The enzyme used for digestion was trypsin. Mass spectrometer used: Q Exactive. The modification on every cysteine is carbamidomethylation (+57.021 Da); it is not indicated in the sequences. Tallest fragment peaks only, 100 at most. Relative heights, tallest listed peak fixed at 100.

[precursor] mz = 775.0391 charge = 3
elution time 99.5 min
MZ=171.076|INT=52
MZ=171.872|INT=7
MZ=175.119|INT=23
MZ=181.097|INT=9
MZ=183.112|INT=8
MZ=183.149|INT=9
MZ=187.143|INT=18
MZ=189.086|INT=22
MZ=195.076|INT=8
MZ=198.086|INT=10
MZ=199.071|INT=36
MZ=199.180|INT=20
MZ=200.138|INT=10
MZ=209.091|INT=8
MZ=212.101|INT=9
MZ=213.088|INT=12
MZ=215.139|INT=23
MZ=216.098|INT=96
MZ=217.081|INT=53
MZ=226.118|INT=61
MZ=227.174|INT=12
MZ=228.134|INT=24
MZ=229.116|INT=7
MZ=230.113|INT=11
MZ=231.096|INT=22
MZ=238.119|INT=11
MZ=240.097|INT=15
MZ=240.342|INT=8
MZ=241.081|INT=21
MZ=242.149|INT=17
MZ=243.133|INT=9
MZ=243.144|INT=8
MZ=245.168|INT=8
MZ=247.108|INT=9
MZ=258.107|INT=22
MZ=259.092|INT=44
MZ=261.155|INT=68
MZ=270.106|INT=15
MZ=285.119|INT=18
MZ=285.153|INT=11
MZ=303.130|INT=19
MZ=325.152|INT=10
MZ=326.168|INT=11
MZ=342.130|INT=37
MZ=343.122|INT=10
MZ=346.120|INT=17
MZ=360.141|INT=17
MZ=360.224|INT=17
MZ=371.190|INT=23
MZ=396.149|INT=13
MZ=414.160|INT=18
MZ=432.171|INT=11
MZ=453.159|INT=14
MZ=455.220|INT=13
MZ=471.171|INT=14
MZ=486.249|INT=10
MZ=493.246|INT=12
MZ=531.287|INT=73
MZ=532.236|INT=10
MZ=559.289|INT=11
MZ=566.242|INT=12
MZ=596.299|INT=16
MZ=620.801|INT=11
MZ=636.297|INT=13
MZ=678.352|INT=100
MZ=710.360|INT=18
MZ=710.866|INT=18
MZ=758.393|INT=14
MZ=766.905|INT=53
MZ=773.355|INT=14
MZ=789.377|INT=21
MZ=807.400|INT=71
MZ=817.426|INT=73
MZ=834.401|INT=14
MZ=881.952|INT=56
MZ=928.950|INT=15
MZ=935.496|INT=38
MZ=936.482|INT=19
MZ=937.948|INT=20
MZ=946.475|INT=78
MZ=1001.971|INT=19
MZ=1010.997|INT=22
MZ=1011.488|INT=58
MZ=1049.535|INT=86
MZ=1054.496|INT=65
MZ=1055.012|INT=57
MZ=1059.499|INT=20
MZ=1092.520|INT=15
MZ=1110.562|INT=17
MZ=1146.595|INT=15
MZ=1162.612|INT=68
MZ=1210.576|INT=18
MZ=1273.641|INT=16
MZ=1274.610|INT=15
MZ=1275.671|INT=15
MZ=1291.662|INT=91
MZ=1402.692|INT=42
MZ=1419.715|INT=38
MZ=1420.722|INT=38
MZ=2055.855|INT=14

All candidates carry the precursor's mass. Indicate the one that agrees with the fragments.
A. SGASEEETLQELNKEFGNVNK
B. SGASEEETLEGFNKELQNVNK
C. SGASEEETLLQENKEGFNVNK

A: SGASEEETLQELNKEFGNVNK. Matched b and y ions: 20 for A, 13 for B and 17 for C.

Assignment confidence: 99%
Assigned peaks: 261.16 -> y2, 360.22 -> y3, 531.29 -> y5, 678.35 -> y6, 807.40 -> y7, 935.50 -> y8, 1049.54 -> y9, 1162.61 -> y10, 1291.66 -> y11, 1419.72 -> y12, 710.36 -> y12(2+), 766.91 -> y13(2+), 817.43 -> y14(2+), 881.95 -> y15(2+), 946.48 -> y16(2+), 1011.00 -> y17(2+), 1054.50 -> y18(2+), 216.10 -> b3, 303.13 -> b4, 432.17 -> b5, 243.14 -> y2-H2O, 789.38 -> y7-H2O, 1273.64 -> y11-H2O, 1402.69 -> y12-NH3, 758.39 -> y13-NH3(2+), 937.95 -> y16-NH3(2+), 1001.97 -> y17-H2O(2+), 198.09 -> b3-H2O, 285.12 -> b4-H2O, 414.16 -> b5-H2O, 187.14 -> internal TL-CO, 189.09 -> internal SE-CO, 199.07 -> internal SE-H2O, 200.14 -> internal LN-CO, 213.09 -> internal ET-H2O, 215.14 -> internal TL, 217.08 -> internal SE, 228.13 -> internal LN, 230.11 -> internal QE-CO, 231.10 -> internal ET, 240.10 -> internal QE-H2O, 241.08 -> internal EE-H2O, 242.15 -> internal LQ, 243.13 -> internal EL, 258.11 -> internal QE, 259.09 -> internal EE, 342.13 -> internal EET-H2O, 360.14 -> internal EET, 371.19 -> internal LQE, 710.87 -> y12(2+) isotope, 1420.72 -> y12 isotope